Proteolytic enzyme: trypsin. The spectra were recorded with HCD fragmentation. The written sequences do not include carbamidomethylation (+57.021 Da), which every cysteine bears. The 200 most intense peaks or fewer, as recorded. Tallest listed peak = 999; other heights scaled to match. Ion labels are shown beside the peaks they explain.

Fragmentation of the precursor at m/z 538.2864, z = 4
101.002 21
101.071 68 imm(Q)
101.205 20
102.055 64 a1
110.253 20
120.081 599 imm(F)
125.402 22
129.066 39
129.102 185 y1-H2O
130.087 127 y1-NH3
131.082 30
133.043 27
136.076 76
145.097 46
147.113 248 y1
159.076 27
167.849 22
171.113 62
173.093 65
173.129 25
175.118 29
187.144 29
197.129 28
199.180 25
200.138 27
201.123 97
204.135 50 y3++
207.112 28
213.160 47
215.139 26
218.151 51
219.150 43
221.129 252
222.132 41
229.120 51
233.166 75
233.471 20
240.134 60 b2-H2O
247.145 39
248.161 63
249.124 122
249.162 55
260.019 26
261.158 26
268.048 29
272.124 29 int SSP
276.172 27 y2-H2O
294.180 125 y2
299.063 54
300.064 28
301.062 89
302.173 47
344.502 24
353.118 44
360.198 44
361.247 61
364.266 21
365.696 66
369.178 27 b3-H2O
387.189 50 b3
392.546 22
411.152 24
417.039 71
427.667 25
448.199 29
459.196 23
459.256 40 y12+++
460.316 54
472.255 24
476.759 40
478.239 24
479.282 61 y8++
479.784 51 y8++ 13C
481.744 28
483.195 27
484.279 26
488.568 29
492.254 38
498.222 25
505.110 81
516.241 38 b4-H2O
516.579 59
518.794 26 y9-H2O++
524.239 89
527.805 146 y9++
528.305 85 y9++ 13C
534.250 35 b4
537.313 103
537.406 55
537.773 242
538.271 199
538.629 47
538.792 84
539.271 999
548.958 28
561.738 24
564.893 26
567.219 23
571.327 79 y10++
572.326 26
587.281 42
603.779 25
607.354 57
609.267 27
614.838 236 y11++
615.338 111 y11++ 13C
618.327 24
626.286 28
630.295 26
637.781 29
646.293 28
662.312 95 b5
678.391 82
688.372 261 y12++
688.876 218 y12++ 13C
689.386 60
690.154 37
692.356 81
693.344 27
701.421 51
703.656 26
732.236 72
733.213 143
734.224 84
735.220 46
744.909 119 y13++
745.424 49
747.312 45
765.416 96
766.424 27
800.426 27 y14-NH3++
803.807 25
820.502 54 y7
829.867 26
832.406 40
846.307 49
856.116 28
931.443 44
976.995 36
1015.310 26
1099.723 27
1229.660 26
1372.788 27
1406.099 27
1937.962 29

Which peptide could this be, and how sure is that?
[+42.0106]-SKEFQLFSSPHGKDLLFK
Certainty: 0.99
Runners-up: none close

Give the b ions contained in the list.
b3, b4 and b5.

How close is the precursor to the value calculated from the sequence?
The expected m/z is 538.2875, making the error -2.0 ppm.

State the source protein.
Serotransferrin (TF, P02787), residues 298 to 315.

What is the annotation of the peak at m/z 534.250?
You are looking at b4 at m/z 534.250, which corresponds to the first 4 residues (SKEF), charge 1+.